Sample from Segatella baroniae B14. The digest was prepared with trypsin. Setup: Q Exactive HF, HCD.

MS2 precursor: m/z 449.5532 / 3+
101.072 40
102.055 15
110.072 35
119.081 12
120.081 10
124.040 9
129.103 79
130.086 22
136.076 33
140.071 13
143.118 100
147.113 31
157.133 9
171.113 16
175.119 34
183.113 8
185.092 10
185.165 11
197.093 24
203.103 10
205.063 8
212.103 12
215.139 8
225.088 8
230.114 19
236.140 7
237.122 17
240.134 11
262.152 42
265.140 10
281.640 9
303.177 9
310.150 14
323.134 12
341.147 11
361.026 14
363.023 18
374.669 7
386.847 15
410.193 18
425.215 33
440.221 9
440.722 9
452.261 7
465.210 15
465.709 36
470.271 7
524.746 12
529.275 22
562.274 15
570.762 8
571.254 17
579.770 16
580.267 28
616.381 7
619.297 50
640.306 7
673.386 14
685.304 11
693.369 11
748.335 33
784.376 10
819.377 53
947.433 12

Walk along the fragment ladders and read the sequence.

The 3+ precursor ion, m/z 449.5532, has neutral mass 1345.638 Da.

y-ion ladder, read starting at the C-terminus, from H2O plus a proton (19.018):
y1 175.119: +156.101 = R
y2 262.152: +87.033 = S
y3 425.215: +163.063 = Y
y4 562.274: +137.059 = H
y5 619.297: +57.023 = G
y6 748.335: +129.038 = E
y7 819.377: +71.042 = A
y8 947.433: +128.056 = Q
Between the last y ion and the whole peptide (MH+): 399.21 = an unassigned stretch

So far the sequence reads [399.21 Da]QAEGHYSR, with masses in place of the unread parts.

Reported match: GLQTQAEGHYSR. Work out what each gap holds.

399.21 Da is GLQT, whose residues add up to 399.212.
Whole peptide: calculated 1345.637 Da, measured 1345.638.

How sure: firm
Fragment annotation:
- y1, 175.119
- y2, 262.152
- y3, 425.215
- y4, 562.274
- y4^2, 281.640
- y5, 619.297
- y5^2, 310.150
- y6, 748.335
- y6^2, 374.669
- y7, 819.377
- y7^2, 410.193
- y8, 947.433
- y9^2, 524.746
- b2, 171.113
- y8-H2O^2, 465.210
- y8-NH3^2, 465.709
- y10-H2O^2, 579.770
- y10-NH3^2, 580.267
- a2, 143.118
- internal QT-H2O, 212.103
- internal QT, 230.114
- immonium Q, 101.072
- immonium E, 102.055
- immonium H, 110.072
- immonium Y, 136.076